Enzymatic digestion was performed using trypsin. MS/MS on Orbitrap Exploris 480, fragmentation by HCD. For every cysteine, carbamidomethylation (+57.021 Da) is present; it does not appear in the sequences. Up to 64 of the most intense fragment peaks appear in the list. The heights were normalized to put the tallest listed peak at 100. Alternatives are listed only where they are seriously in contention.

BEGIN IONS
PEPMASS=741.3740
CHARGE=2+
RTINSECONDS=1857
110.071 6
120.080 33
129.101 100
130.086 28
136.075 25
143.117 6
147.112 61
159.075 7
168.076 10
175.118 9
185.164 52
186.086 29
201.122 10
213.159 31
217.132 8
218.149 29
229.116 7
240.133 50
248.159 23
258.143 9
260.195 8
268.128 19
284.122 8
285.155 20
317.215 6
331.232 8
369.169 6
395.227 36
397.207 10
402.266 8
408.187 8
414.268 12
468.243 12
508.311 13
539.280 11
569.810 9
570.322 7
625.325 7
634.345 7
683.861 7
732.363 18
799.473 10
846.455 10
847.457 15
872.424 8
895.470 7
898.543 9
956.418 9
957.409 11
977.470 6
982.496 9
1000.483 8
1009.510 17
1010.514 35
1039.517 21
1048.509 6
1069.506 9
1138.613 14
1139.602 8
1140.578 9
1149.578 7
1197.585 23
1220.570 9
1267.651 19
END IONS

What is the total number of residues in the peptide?
It has 14 residues.

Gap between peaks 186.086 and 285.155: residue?
For a gap of 99.069, the match is valine (V), with residue mass 99.068.

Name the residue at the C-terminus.
Lysine, symbol K.

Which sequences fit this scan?
QGVGTGSCNLIFTK, 0.99

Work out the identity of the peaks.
[(120.080, "Imm-F"), (129.101, "y1-H2O+"), (130.086, "y1-NH3+"), (147.112, "y1+"), (168.076, "b2-H2O+"), (186.086, "b2+"), (240.133, "internal VGT-H2O"), (248.159, "y2+"), (258.143, "internal VGT"), (268.128, "b3-NH3+"), (285.155, "b3+"), (395.227, "y3+"), (508.311, "y4+"), (732.363, "prec-H2O++"), (895.470, "y7+"), (956.418, "b10-H2O+"), (957.409, "b10-NH3+"), (982.496, "y8+"), (1039.517, "y9+"), (1069.506, "b11-H2O+"), (1197.585, "y11+")]
Looks chimeric with: IVEKYDSLEALAK/2 at m/z 739.91, with b2+ 213.159, y2+ 218.149, y3+ 331.232, y4+ 402.266, y8+ 846.455, y9+ 1009.510